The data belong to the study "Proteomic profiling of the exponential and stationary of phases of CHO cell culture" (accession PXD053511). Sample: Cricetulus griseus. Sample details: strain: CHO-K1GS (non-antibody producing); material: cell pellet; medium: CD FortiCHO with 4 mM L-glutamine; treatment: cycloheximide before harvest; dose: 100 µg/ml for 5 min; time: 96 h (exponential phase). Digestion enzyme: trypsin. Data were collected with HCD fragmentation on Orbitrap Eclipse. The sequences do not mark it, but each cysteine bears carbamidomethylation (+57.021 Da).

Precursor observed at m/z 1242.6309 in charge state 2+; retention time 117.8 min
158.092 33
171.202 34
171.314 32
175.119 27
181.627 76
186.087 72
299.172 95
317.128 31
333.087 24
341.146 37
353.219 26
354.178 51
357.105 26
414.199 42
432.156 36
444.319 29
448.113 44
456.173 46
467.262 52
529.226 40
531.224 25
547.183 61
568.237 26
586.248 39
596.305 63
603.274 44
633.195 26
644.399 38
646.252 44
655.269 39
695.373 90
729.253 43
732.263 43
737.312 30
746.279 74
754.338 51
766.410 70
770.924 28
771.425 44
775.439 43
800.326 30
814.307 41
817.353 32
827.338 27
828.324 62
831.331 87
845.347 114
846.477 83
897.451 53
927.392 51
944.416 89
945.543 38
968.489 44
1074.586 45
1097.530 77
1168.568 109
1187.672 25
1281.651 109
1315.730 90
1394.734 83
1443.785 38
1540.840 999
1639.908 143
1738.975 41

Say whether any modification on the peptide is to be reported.
Negative.

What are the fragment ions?
y4+ 444.319 | y6+ +AE 644.399 | y7+ +M 775.439 | y8+ +A 846.477 | y9+ +V 945.543 | y10+ +E 1074.586 | y11+ +I 1187.672 | y13+ +GA 1315.730 | y15+ +GA 1443.785 | y16+ +P 1540.840 | y16++ 770.924 | y17+ +V 1639.908 | y18+ +V 1738.975 | b2+ +NA 186.087 | b3+ +I 299.172 | b4+ +D 414.199 | b5+ +D 529.226 | b6+ +G 586.248 | b7+ +C 746.279 | b8+ +V 845.347 | b9+ +V 944.416 | b6-H2O+ 568.237 | b7-NH3+ 729.253 | b8-H2O+ 827.338 | b8-NH3+ 828.324 | b9-NH3+ 927.392 | a2+ 158.092 | a8+ 817.353 | GCV internal 317.128 | DGC internal 333.087 | VVPG internal 353.219 | PGAGA internal 354.178 | DGCV internal 432.156 | DDGC internal 448.113 | PGAGAI internal 467.262 | y16++ iso1 771.425

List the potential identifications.
NAIDDGCVVPGAGAIEVAMAEALIK (confident)

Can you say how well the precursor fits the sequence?
The computed m/z is 1242.6273; the error is therefore +2.9 ppm.

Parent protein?
T-complex protein 1 subunit zeta (Cct6a, G3I2M1), residues 400 to 424.

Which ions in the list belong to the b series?
b2, b3, b4, b5, b6, b7, b8 and b9.

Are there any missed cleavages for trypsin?
No, none.